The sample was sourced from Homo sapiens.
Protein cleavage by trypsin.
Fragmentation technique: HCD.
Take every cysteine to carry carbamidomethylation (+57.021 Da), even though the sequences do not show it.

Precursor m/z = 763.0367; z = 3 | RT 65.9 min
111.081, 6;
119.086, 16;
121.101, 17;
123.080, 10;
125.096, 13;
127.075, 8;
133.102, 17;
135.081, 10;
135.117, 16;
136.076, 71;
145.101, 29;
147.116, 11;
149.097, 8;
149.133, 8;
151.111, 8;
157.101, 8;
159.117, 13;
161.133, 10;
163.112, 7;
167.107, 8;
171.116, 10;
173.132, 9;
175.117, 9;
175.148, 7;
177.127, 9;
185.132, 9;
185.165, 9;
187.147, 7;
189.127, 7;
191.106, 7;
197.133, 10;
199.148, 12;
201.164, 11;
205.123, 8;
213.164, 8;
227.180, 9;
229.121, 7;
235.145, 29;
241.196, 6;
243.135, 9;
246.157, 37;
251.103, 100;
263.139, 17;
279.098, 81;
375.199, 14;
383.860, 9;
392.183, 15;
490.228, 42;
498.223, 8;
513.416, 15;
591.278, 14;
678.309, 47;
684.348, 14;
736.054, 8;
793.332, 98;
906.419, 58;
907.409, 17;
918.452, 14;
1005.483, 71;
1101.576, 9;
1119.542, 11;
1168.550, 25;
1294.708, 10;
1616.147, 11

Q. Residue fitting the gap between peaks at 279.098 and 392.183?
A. Observed difference: 113.085. Matching residue: leucine or isoleucine (L/I). Residue mass: 113.084.

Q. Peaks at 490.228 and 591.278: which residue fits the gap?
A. Gap 101.050: threonine (T), residue mass 101.048.

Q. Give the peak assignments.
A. 175.117 y1+ +R, 246.157 y2+ +A, 375.199 y3+ +E, 490.228 y4+ +D, 591.278 y5+ +T, 678.309 y6+ +S, 793.332 y7+ +D, 906.419 y8+ +L, 1005.483 y9+ +V, 1168.550 y10+ +Y, 279.098 b2+ +DY, 392.183 b3+ +L, 907.409 b8+, 1119.542 b10+ +LV, 251.103 a2+, 229.121 int DI, 235.145 int VY-CO, 243.135 int LE, 263.139 int VY, 136.076 imm. Y

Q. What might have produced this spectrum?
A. {"DYLEGTDILVYVLDSTDEAR": "high, 99%"}